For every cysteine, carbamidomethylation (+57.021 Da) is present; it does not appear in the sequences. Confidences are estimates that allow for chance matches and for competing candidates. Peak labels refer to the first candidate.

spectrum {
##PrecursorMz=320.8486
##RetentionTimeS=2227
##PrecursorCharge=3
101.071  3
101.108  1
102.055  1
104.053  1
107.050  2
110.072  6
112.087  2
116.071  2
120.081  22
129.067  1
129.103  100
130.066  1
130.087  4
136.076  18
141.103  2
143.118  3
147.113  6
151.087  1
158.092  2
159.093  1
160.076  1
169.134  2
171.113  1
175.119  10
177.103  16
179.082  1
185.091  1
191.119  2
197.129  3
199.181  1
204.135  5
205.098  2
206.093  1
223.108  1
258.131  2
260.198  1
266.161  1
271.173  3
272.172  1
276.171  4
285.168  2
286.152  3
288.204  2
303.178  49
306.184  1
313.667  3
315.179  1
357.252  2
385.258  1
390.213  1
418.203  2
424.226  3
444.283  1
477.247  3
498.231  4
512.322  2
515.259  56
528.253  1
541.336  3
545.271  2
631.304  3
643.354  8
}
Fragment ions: {"y1": 175.119, "y2": 303.178, "y3": 418.203, "y4": 515.259, "y4++": 258.131, "y5": 643.354, "y7++": 424.226, "b2": 171.113, "b5++": 272.172, "y1-NH3": 158.092, "y2-H2O": 285.168, "y2-NH3": 286.152, "y4-NH3": 498.231, "y5-NH3++": 313.667, "a2": 143.118, "int GF-CO": 177.103, "int GF": 205.098, "int FK": 276.171, "Imm-Q": 101.071, "Imm-K": 101.108, "Imm-R-NH3": 112.087, "Imm-F": 120.081}
Possible peptides:
1) LGFKPDQR (99%)
Modified residues: none
Elemental formula: C43H69N13O12
Monoisotopic mass: 959.5189 Da
Intensity explained: 50%
Bond coverage: 7 of 7
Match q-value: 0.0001
Precursor neutral mass: 959.524 Da
Order taken from the database: none

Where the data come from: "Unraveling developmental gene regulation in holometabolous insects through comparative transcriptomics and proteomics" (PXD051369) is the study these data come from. Source species: Bombyx mori. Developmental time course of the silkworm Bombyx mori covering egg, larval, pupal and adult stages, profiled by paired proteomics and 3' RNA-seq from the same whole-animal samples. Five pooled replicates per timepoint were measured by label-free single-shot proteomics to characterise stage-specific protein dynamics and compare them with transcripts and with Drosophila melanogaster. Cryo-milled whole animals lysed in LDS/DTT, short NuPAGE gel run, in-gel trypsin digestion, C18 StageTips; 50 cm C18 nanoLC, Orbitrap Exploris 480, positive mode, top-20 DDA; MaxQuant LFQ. Conditions of this sample: material: whole animal; time: pupa, day 3 post-pupation; stage: pupa. Digested with trypsin. Run on Orbitrap Exploris 480, fragmented with HCD.